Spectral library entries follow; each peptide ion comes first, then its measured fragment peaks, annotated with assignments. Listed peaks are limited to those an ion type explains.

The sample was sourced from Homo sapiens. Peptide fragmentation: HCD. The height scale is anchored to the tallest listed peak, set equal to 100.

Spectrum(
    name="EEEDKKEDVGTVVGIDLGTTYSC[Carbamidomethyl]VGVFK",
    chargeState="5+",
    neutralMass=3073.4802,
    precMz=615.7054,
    peaks=[(129.103,12,"y1-H2O"),(136.076,46,"imm. Y"),(143.118,31,"internal GI-CO"),(147.113,11,"y1"),(171.113,20,"internal GI"),(201.123,67,"internal TV"),(229.118,100,"internal ID"),(231.098,11,"a2"),(241.082,19,"b2-H2O"),(259.092,14,"b2"),(286.140,43,"internal GID"),(294.181,36,"y2"),(342.203,46,"internal IDL"),(450.270,32,"y4"),(549.338,13,"y5"),(600.788,12,"y11-H2O++"),(601.290,14,"y11-H2O++ M+1"),(609.795,14,"y11++"),(621.777,34,"b11-H2O++"),(630.784,12,"b11++"),(671.311,44,"b12-H2O++"),(680.319,34,"b12++"),(709.374,18,"y6"),(714.847,13,"y13-H2O++"),(723.852,15,"y13++"),(749.356,14,"b14-H2O++"),(758.359,23,"b14++"),(796.403,68,"y7"),(872.419,25,"b16++"),(959.465,52,"y8"),(1060.514,41,"y9"),(1161.559,16,"y10"),(1200.571,13,"y11-H2O"),(1218.583,35,"y11")]
)
Reliability: secure, 99%

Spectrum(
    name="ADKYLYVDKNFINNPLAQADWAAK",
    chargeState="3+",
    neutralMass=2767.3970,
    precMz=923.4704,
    peaks=[(101.071,14,"imm. Q"),(120.081,38,"imm. F"),(129.102,100,"y1-H2O"),(136.075,56,"imm. Y"),(147.112,8,"y1"),(159.092,14,"imm. W"),(201.123,7,"y2-NH3"),(218.149,8,"y2"),(277.154,8,"internal YL"),(282.180,6,"internal PLA"),(315.165,6,"b3"),(460.218,7,"b4-H2O"),(475.264,15,"y4"),(478.227,21,"b4"),(535.788,7,"y10++"),(590.288,8,"y5"),(591.311,8,"b5"),(661.331,8,"y6"),(754.383,13,"b6"),(789.382,7,"y7"),(853.436,8,"b7"),(860.422,33,"y8"),(973.503,8,"y9"),(1070.568,41,"y10"),(1184.586,6,"y11"),(1298.628,5,"y12"),(1299.632,6,"y12 M+1")]
)
Reliability: secure, 99%